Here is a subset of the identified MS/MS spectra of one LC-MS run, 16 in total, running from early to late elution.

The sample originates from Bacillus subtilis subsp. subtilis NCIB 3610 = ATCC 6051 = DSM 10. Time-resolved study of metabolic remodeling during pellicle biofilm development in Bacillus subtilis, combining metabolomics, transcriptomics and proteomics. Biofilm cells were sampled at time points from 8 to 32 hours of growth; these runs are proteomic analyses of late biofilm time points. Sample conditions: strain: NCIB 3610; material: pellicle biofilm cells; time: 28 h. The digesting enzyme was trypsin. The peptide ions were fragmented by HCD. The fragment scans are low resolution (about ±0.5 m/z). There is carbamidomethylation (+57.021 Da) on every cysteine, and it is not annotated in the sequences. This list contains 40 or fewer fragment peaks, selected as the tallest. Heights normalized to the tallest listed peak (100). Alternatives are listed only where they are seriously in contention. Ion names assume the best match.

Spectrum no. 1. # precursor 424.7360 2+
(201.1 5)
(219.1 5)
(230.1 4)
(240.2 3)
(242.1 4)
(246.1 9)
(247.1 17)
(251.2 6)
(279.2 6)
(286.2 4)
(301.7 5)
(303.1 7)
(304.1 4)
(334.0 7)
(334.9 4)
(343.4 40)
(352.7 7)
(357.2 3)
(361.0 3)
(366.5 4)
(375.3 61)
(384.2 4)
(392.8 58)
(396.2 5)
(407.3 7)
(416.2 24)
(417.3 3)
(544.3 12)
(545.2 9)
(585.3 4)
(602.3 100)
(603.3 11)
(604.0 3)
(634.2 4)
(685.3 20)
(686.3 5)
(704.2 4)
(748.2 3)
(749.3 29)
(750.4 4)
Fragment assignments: y2 303.1, y5 602.3, y6 749.3, y6^2 375.3, b2 247.1, y5-17 585.3, a2 219.1, y5 13C 603.3, y6 13C 750.4
Best match: VM[Oxidation]GELKR, probability 0.99
Monoisotopic mass: 847.4586 Da | From protein: Negative regulator of genetic competence ClpC/MecB (clpC, P37571) | Precursor neutral mass: 847.457 Da

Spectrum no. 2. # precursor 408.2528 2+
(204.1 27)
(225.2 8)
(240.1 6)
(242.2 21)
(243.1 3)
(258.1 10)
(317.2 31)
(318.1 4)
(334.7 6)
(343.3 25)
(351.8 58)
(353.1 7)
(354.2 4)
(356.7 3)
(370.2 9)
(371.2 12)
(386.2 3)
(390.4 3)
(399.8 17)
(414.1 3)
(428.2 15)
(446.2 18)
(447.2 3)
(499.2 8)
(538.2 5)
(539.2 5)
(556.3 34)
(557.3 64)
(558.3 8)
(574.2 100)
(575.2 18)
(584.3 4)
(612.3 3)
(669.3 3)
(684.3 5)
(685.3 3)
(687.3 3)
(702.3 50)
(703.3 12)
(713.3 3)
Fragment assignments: y2 204.1, y3 317.2, y4 446.2, y5 574.2, y6 702.3, y6^2 351.8, b2 242.2, b3 370.2, b4 499.2, b5 612.3, b6 669.3, y4-18 428.2, y5-17 557.3, y6-18 684.3, b2-17 225.2, b3-17 353.1, a5 584.3, y4 13C 447.2, y5-17 13C 558.3, y5 13C 575.2, y6 13C 703.3
Best match: LKQELGK, probability 0.99
Monoisotopic mass: 814.4913 Da | From protein: Nitrogen regulatory PII-like protein (nrgB, Q07428) | Precursor neutral mass: 814.491 Da

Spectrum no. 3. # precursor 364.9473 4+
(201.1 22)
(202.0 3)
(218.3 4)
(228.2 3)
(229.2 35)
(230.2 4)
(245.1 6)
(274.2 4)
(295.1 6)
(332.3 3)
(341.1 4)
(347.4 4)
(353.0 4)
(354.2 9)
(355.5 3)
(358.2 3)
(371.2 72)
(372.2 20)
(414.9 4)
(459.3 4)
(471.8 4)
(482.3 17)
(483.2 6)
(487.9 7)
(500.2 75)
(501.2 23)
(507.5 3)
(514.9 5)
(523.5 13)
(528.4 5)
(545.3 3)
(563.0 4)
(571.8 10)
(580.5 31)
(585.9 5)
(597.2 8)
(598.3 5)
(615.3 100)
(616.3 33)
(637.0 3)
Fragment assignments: y2 218.3, y3 332.3, y7^2 459.3, y8^2 487.9, y9^2 523.5, y10^2 580.5, y11^2 637.0, y2-17 201.1
Best match: ALINAGHRYENAK, probability 0.90
Monoisotopic mass: 1455.7583 Da | From protein: Dihydrolipoyl dehydrogenase (pdhD, P21880) | Precursor neutral mass: 1455.760 Da

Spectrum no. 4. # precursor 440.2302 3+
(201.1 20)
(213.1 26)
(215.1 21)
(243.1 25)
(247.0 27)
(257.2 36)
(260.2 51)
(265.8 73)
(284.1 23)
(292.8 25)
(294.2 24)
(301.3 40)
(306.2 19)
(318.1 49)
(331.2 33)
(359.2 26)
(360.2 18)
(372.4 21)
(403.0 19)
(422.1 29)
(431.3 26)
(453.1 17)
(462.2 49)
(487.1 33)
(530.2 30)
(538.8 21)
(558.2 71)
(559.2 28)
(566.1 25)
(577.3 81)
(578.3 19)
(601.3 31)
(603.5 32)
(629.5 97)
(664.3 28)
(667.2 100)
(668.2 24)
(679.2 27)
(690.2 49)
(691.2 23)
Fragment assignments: y2 260.2, y3 331.2, y4 462.2, y5 577.3, y6 690.2, b3 359.2, b4 487.1, b5 558.2, y2-17 243.1, b6-18^2 306.2, b10^2 or a5 530.2, b5 13C 559.2, y5 13C 578.3, y6 13C 691.2
Best match: SDRQAALDMALK, probability 0.99
Monoisotopic mass: 1317.6711 Da | From protein: Protein RecA (recA, P16971) | Precursor neutral mass: 1317.669 Da

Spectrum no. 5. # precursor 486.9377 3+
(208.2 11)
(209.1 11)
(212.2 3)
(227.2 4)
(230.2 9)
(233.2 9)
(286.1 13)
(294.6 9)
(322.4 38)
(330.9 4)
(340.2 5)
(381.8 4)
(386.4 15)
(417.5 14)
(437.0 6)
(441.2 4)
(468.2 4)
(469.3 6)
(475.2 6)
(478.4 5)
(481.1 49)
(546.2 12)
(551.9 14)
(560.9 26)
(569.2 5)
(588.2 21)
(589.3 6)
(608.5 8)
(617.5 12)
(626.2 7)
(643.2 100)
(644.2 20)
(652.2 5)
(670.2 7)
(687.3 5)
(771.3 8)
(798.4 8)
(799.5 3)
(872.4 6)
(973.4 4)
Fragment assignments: y3 417.5, y4 546.2, y5 643.2, y5^2 322.4, y6 771.3, y6^2 386.4, y7 872.4, y7^2 437.0, y8 973.4, y9^2 560.9, y10^2 617.5, y2-18 286.1, y5-17 626.2, y9-18^2 551.9, y10-18^2 608.5, b2-18 208.2, b4-18 468.2, b4-17 469.3, b6-18 670.2, b7-18 798.4, prec-18^3 481.1, y5 13C 644.2, b7-18 13C 799.5
Best match: QPLFTTKPELER, probability 0.99
Monoisotopic mass: 1457.7878 Da | From protein: Anti-sigma F factor (spoIIAB, P10728) | Precursor neutral mass: 1457.791 Da

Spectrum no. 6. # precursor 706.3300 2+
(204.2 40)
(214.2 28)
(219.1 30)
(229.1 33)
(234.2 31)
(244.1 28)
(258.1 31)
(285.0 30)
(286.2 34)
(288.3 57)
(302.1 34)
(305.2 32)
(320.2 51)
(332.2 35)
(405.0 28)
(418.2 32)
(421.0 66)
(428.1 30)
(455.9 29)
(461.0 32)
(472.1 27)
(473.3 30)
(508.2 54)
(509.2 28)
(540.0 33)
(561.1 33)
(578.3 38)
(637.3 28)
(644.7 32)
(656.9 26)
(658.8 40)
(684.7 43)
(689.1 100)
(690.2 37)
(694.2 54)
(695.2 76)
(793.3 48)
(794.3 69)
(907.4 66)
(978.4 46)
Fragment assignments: y2 204.2, y4 421.0, y5 508.2, y6 637.3, y7 694.2, y8 793.3, b3 288.3
Best match: GETFAIVGESGCGK, probability 0.99
Monoisotopic mass: 1410.6449 Da | From protein: Dipeptide transport ATP-binding protein DppD (dppD, P26905) | Precursor neutral mass: 1410.645 Da

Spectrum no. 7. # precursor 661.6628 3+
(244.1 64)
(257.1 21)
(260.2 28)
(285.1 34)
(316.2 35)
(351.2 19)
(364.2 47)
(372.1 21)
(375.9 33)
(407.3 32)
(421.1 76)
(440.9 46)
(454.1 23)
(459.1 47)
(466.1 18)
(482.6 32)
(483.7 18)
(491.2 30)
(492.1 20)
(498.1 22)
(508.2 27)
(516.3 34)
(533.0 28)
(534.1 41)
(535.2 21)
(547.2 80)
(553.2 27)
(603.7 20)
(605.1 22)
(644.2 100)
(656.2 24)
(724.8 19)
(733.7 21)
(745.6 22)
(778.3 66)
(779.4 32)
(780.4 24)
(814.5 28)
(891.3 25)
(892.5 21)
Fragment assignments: y2 260.2, y3 407.3, y7 891.3, y12^2 745.6, b3 244.1, b8^2 454.1, b9^2 482.6, b10^2 547.2, b12^3 440.9, b13^2 724.8, a5 466.1, y10^2 or b11^2 603.7, y6 or b7 778.3
Best match: AGDLHFHEGQIDQQFLK, probability 0.99
Monoisotopic mass: 1981.9646 Da | From protein: Flavohemoprotein (hmp, P49852) | Precursor neutral mass: 1981.967 Da

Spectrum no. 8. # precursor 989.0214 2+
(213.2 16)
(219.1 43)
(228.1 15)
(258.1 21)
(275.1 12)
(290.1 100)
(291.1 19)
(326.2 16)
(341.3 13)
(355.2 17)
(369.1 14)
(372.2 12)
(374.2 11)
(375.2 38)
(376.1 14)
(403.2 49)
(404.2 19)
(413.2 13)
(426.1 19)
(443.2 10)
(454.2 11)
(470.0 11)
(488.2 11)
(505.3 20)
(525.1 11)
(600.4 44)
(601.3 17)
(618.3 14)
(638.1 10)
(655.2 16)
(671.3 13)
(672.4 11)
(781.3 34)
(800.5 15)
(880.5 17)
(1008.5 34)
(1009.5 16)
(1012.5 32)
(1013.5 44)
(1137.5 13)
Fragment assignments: y2 275.1, y3 374.2, y5 600.4, y6 671.3, y7 800.5, y9 1012.5, y16^2 880.5, b2 219.1, b3 290.1, b4 403.2, y2-17 258.1, a4 375.2, a5 488.2, b4 13C 404.2, y5 13C 601.3
Best match: FAAIIQTGYPDEAPEVKK, probability 0.99
Monoisotopic mass: 1976.0255 Da | From protein: Putative NAD(P)H nitroreductase YfhC (yfhC, O31571) | Precursor neutral mass: 1976.028 Da

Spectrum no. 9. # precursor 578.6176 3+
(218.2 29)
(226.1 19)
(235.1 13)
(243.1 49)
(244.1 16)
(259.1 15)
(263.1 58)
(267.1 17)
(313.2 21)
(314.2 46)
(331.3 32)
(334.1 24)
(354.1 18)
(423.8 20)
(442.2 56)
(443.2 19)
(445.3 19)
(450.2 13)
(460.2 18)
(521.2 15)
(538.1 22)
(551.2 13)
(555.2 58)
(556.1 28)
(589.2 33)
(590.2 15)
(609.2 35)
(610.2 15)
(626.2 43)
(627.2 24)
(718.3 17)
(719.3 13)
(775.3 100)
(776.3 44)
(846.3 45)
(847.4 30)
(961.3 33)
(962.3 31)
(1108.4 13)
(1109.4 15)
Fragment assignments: y3 331.3, y4 460.2, y5 589.2, y6 718.3, y7 775.3, y8 846.3, y8^2 423.8, y9 961.3, y10 1108.4, b2 243.1, b4 442.2, b5 555.2, b6 626.2, y3-18 313.2, b2-17 226.1, b6-17 609.2, b5 13C 556.1, b6-17 13C 610.2, y7 13C 776.3, y8 13C 847.4
Best match: NQAQLAFDAGEEELAK, probability 0.99
Monoisotopic mass: 1732.8268 Da | From protein: Protein LiaH (liaH, O32201) | Precursor neutral mass: 1732.831 Da

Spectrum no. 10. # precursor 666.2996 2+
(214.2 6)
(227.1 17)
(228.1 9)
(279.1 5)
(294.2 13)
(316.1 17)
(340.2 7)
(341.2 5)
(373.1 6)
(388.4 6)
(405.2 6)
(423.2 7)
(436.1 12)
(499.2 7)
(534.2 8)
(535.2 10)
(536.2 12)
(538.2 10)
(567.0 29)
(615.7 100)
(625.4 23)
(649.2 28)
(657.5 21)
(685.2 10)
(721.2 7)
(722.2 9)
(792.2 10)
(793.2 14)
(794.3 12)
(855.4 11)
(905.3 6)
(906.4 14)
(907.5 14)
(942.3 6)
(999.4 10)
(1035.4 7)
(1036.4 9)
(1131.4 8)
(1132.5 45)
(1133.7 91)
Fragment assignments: y2 294.2, y3 423.2, y4 538.2, y5 685.2, y7 855.4, y8 942.3, y9 999.4, b6 534.2, y3-18 405.2, b3-17 316.1, b4-17 373.1, prec-18^2 657.5
Best match: QGM[Oxidation]GSGLFDEFK, probability 0.99
Monoisotopic mass: 1330.5864 Da | From protein: Polyketide biosynthesis malonyl CoA-acyl carrier protein transacylase PksC (pksC, O34825) | Precursor neutral mass: 1330.585 Da

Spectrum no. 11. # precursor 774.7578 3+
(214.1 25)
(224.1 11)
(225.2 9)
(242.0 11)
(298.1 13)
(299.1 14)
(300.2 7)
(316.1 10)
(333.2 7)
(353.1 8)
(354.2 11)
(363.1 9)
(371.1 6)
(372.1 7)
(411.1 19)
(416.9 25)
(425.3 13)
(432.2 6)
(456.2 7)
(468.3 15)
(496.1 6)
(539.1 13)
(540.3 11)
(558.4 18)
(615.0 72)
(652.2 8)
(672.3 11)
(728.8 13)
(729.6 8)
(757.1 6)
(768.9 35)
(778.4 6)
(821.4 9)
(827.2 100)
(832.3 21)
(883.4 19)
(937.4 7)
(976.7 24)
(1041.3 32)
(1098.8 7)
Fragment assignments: y4 468.3, y7 832.3, y7^2 416.9, y10^2 558.4, y11^2 615.0, y12^2 672.3, y13^2 728.8, y14^2 778.4, y15^2 827.2, y16^2 883.4, y19^2 1041.3, b2 242.0, b2-18 224.1, b4-17 411.1, b6-18 652.2, a2 214.1, y3-17 or b3-17 354.2, y18^2 or b18^2 976.7, prec-18^3 768.9
Best match: QLEGELPVLDLPADHARPPVR, probability 0.99
Monoisotopic mass: 2321.2492 Da | Precursor neutral mass: 2321.252 Da

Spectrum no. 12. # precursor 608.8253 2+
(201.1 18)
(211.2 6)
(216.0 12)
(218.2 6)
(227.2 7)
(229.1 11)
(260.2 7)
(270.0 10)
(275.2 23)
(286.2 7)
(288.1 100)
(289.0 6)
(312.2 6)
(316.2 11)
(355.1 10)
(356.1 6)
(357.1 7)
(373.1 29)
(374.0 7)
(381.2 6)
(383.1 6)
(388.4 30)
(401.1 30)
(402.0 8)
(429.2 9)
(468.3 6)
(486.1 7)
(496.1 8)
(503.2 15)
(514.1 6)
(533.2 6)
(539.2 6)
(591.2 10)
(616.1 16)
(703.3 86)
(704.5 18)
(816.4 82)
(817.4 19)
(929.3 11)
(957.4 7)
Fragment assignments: y2 218.2, y3 275.2, y4 388.4, y5 503.2, y6 616.1, y7 703.3, y8 816.4, y9 929.3, b3 288.1, b4 401.1, b5 514.1, y2-17 201.1, b3-18 270.0, b4-18 383.1, b5-18 496.1, a4 373.1, b4 13C 402.0, y7 13C 704.5, y8 13C 817.4
Best match: DGDIISIDIGAK, probability 0.99
Monoisotopic mass: 1215.6347 Da | From protein: Methionine aminopeptidase 1 (map, P19994) | Precursor neutral mass: 1215.636 Da

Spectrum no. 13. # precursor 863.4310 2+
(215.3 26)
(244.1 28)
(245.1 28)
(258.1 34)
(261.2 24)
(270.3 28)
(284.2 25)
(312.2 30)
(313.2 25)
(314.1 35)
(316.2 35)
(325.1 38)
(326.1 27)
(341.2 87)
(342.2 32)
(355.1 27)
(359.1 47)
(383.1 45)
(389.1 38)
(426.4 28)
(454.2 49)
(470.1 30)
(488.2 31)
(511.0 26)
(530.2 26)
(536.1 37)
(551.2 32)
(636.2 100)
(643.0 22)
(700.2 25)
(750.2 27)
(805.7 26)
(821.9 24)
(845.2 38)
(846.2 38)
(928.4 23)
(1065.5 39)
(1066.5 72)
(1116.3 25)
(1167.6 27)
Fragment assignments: y2 261.2, y3 389.1, y4 536.1, y6 750.2, y9 1065.5, b3 258.1, b4 359.1, y2-17 244.1, b4-18 341.2, b5-18 454.2
Best match: ADATISTPFAVDFQNK via the M+1 peak, probability 0.90
Monoisotopic mass: 1723.8417 Da | Precursor neutral mass: 1724.847 Da (M+1 peak)

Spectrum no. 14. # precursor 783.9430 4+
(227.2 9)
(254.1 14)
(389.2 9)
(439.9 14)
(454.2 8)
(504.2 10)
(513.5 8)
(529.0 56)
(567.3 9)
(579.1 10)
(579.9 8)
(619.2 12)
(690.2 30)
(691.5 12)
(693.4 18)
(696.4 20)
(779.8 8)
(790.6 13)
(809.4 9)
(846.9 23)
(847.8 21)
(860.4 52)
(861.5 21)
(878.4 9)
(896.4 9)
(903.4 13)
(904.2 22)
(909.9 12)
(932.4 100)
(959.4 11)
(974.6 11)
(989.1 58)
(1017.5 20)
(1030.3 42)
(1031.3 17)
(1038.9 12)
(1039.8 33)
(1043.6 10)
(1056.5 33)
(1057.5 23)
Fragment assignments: y3 389.2, y4 504.2, y5 619.2, y6 690.2, y8 860.4, y9 959.4, y10 1056.5, y10^2 529.0, y19^2 989.1, b4 454.2, b5 567.3, b6 696.4, b7 809.4, b9 1043.6, b16^2 903.4, b17^2 932.4, b19^2 1038.9, b8-18 878.4, b10^2 or y11^2 579.1, b15^2 or y16^2 846.9, b8 or y17^2 896.4, y8 13C 861.5, y10 13C 1057.5
Best match: RVVVLELSFLDAVHNLGITPVGIADDNKK, probability 0.99
Monoisotopic mass: 3131.7343 Da | From protein: Fe(3+)-citrate-binding protein YfmC (yfmC, O34348) | Precursor neutral mass: 3131.743 Da

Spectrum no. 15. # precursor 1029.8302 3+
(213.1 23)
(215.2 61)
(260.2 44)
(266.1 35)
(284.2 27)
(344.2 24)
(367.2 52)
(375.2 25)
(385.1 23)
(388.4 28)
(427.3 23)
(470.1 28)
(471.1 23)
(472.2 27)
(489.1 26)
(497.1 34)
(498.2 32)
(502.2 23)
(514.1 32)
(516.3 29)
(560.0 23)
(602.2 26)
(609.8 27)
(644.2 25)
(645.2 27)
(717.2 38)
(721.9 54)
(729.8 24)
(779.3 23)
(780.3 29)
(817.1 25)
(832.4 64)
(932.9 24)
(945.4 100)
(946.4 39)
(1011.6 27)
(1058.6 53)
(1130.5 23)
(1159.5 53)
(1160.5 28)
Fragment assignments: y2 260.2, y3 375.2, y4 489.1, y5 602.2, y6 717.2, y7 832.4, y8 945.4, y9 1058.6, y10 1159.5, y13^2 721.9, b10 1130.5, y4-17 472.2, b7-17 780.3, y8 13C 946.4, y10 13C 1160.5
Best match: DGFNLSYGYIGEEEAPSVTILDDINDLK, probability 0.90
Monoisotopic mass: 3086.4608 Da | From protein: Uncharacterized protein (zpaJ, S5DPU9) | Precursor neutral mass: 3086.469 Da

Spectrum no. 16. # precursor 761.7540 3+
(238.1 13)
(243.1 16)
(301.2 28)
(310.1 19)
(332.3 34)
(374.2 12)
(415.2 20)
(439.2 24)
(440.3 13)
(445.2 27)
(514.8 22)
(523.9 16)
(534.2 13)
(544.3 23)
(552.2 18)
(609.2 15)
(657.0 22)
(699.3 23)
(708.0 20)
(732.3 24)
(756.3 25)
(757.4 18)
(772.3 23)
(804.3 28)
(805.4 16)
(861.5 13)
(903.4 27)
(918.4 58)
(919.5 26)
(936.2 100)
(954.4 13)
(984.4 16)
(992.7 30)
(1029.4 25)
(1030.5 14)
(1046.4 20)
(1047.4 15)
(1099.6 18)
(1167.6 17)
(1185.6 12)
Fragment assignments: y3 332.3, y4 445.2, y5 544.3, y7 732.3, y9 918.4, y10 1046.4, y10^2 523.9, y14^2 708.0, b6 609.2, y10-17 1029.4, y8 or b17-18^2 861.5, y9 13C 919.5, y10-17 13C 1030.5, y10 13C 1047.4
Best match: GIPVLEIFGPTIQGEGMVIGQK, probability 0.90
Monoisotopic mass: 2282.2344 Da | From protein: 7-carboxy-7-deazaguanine synthase (queE, O31677) | Precursor neutral mass: 2282.240 Da